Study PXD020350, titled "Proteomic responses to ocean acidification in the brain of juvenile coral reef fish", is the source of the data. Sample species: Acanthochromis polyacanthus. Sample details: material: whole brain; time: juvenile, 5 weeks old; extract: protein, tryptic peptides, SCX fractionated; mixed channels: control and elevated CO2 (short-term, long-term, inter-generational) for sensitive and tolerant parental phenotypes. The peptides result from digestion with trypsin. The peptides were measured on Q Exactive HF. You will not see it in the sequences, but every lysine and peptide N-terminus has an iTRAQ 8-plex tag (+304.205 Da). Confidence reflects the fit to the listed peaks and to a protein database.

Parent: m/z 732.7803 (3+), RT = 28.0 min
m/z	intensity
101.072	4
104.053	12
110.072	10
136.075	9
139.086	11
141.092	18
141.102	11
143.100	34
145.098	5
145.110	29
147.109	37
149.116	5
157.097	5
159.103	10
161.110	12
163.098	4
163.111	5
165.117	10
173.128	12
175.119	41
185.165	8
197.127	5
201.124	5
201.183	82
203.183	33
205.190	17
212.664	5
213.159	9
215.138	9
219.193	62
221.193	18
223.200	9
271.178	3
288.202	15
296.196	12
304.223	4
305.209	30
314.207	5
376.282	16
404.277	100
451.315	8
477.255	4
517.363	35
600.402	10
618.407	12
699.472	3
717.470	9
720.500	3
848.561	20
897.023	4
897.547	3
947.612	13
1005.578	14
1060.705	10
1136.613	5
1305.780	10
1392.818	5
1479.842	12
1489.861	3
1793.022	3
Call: VITVSSGGMLVQKLR (confidence 0.99)
Mods: only the fixed ones
Monoisotopic mass: 2195.3285 Da
Matched intensity: 42%
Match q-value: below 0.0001
Protein: Dehydrogenase/reductase 12-like a (A0A3Q1EZH8)
Position in protein: 171-185
Precursor neutral mass: 2195.319 Da
Residues the ladder does not order: none
Ions assigned:
m/z 104.053: Imm-M
m/z 175.119: y1
m/z 271.178: y2-NH3
m/z 288.202: y2
m/z 305.209: whole tag
m/z 376.282: a1
m/z 404.277: b1
m/z 517.363: b2
m/z 600.402: b3-H2O
m/z 618.407: b3
m/z 699.472: b4-H2O
m/z 717.470: b4
m/z 720.500: y3
m/z 848.561: y4
m/z 897.023: y14^2+
m/z 947.612: y5
m/z 1005.578: b8
m/z 1060.705: y6
m/z 1136.613: b9
m/z 1305.780: y9
m/z 1392.818: y10
m/z 1479.842: y11
m/z 1793.022: y14